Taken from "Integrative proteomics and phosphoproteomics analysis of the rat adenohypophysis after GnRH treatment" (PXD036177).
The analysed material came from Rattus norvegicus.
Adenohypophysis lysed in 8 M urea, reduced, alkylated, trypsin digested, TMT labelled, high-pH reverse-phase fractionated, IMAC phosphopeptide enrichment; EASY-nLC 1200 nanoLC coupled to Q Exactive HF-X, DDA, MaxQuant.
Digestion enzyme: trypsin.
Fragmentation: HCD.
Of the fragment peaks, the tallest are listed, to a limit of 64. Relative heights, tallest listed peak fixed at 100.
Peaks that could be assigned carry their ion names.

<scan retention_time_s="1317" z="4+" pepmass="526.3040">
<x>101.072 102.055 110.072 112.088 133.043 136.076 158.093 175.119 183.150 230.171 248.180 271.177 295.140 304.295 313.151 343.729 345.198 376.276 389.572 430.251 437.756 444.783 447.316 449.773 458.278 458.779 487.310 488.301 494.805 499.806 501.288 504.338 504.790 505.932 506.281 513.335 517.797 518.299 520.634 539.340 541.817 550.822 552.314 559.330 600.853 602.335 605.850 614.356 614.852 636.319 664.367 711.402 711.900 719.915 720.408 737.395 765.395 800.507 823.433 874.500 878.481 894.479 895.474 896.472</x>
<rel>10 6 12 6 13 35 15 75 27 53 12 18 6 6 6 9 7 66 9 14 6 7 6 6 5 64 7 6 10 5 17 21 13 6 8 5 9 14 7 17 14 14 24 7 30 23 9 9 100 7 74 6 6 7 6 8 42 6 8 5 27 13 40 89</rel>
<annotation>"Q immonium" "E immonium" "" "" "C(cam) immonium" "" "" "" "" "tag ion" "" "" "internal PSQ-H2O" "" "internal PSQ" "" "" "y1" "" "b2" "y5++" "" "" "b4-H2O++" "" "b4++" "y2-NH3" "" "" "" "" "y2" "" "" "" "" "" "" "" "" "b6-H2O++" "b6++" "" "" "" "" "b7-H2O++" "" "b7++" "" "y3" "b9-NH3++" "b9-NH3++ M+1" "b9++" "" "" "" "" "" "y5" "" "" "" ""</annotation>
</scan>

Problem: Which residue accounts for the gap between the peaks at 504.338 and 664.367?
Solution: Subtraction gives 160.029, which matches the residue mass of cysteine (C) with carbamidomethylation (160.031).

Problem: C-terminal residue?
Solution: K = lysine.

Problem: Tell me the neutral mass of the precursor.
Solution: Taking the proton mass 1.00728 off the m/z and then multiplying by 4 gives 2101.187 Da.

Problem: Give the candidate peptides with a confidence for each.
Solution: (+229.16)-AEEK(+229.16)PSQPIC(+57.02)QK(+229.16)
Certainty: almost certain

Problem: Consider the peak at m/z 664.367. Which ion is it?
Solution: m/z 664.367 is assigned as y3, that is, the last 3 residues (CQK), charge 1+.

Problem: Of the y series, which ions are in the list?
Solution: y1, y2, y3 and y5.

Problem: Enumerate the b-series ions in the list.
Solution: b2, b4, b6, b7 and b9.